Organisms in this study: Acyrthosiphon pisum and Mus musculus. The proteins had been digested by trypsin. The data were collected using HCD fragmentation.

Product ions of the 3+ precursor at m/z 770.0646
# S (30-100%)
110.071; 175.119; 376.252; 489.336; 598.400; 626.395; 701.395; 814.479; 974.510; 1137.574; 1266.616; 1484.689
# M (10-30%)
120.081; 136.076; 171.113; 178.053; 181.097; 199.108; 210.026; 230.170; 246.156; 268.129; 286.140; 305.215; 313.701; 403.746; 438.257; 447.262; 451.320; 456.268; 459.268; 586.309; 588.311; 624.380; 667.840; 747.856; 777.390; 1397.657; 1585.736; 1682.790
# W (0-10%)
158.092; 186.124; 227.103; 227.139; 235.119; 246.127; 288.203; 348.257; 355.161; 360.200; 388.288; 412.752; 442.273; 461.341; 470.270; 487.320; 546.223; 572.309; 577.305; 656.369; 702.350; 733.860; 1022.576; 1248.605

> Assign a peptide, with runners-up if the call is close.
{"(+304.21)-ALHPTSMEYC(+57.02)IIEVNAR": 0.99}

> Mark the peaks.
- 175.12: y(1)
- 246.16: y(2)
- 360.20: y(3)
- 459.27: y(4)
- 588.31: y(5)
- 701.40: y(6)
- 814.48: y(7)
- 974.51: y(8)
- 1137.57: y(9)
- 1266.62: y(10)
- 1397.66: y(11)
- 1484.69: y(12)
- 1585.74: y(13)
- 1682.79: y(14)
- 376.25: b(1)
- 489.34: b(2)
- 626.40: b(3)
- 313.70: b(3)++
- 412.75: b(5)++
- 456.27: b(6)++
- 586.31: b(8)++
- 667.84: b(9)++
- 747.86: b(10)++
- 158.09: y(1)-NH3
- 1248.61: y(10)-H2O
- 403.75: b(5)-H2O++
- 447.26: b(6)-H2O++
- 577.31: b(8)-H2O++
- 348.26: a(1)
- 461.34: a(2)
- 598.40: a(3)
- 171.11: int(PT-CO)
- 181.10: int(PT-H2O)
- 199.11: int(PT)
- 235.12: int(HP)
- 268.13: int(PTS-H2O)
- 286.14: int(PTS)
- 546.22: int(PTSME)
- 110.07: imm H
- 136.08: imm Y
- 305.22: intact tag